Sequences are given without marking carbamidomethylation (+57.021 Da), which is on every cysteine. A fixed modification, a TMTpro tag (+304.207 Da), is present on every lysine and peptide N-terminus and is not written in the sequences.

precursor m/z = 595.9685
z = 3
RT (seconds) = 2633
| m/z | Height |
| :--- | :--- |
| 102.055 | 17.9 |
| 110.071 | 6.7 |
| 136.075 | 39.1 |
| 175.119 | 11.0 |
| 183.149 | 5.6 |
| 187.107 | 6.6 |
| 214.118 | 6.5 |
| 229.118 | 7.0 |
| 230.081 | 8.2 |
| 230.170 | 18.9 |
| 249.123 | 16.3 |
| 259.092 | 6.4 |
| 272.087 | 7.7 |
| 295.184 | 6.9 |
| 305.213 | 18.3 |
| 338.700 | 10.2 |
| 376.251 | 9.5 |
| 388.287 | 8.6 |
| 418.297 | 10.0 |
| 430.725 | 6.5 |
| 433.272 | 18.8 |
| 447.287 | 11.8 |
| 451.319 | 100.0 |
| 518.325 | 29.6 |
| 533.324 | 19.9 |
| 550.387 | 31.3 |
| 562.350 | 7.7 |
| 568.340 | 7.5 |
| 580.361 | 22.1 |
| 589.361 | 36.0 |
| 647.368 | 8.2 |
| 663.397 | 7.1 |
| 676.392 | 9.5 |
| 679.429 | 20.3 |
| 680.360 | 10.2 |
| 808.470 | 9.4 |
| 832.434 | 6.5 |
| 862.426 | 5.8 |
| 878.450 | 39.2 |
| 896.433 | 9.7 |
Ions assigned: 451.319 = y(1) | 580.361 = y(2) | 418.297 = b(1) | 533.324 = b(2) | 680.360 = b(3) | 896.433 = b(5) | 562.350 = y(2)-H2O | 663.397 = y(3)-CH4SO | 832.434 = b(5)-CH4SO | 102.055 = imm E | 136.075 = imm Y | 305.213 = cleaved tag
Suggested sequence: IDM[Oxidation]SEYM[Oxidation]EK (0.99)
Molecular formula: C64[13C]14H126N12[15N]4O26S2; Precursor neutral mass: 1784.884 Da; Order not fixed by the main ion series: S4-E5, Y6-M7

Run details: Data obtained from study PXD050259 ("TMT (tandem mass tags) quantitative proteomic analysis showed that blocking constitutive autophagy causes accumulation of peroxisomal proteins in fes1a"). This sample is of Arabidopsis thaliana origin. The sample: material: seedlings; medium: MS solid medium. The sample was digested using trypsin. Spectra were acquired by HCD fragmentation; the instrument was Q Exactive HF.